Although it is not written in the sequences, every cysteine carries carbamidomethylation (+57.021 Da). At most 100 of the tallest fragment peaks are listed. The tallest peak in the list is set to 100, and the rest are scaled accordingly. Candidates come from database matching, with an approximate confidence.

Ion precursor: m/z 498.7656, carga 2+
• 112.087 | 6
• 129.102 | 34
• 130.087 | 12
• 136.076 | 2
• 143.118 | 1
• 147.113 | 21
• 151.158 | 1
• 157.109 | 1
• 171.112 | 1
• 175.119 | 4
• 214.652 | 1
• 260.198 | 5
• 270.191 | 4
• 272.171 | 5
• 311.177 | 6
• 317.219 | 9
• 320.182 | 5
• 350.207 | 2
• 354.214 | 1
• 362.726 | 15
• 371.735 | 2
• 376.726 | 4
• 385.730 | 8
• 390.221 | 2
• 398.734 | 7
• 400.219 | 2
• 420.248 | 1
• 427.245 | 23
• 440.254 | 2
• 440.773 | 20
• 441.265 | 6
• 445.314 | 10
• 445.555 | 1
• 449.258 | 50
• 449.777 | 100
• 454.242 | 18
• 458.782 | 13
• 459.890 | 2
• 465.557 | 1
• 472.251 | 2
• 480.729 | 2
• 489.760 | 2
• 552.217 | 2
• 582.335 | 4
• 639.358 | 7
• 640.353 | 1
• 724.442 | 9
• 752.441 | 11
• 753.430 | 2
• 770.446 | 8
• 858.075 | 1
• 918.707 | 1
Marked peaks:
147.113 → y1 +K
260.198 → y2 +L
317.219 → y3 +G
445.314 → y4 +K
270.191 → b2 +RL
552.217 → b4 +S(+79.97)D
129.102 → y1-H2O
130.087 → y1-NH3
454.242 → b4-H3PO4
582.335 → b5-H3PO4
639.358 → b6-H3PO4
320.182 → b6-H3PO4++
752.441 → b7-H3PO4
376.726 → b7-H3PO4++
449.777 → precursor-H3PO4++
489.760 → precursor-H2O++
143.118 → int(GL-CO)
171.112 → int(GL)
112.087 → immonium R-NH3
Best hit: RLS(+79.97)DKGLK - high, 99%
Mods: phosphorylation on S3
Formula: C39H74N13O15P
Precursor mass error: +0.2 ppm
Bond coverage: 5 of 7
From protein: Heterogeneous nuclear ribonucleoprotein U (HNRNPU, Q00839)
Species: Homo sapiens
Neutral mass: 995.517 Da

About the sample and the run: Species of origin: Homo sapiens. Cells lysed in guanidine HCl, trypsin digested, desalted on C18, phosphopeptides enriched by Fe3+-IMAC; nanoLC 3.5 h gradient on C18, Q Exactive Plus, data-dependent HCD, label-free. Conditions of this sample: health: multiple myeloma; strain: MM.1S; extract: phosphopeptide enrichment (Fe3+-IMAC). Protease: trypsin. The measurements used Q Exactive Plus as the mass spectrometer and HCD for fragmentation.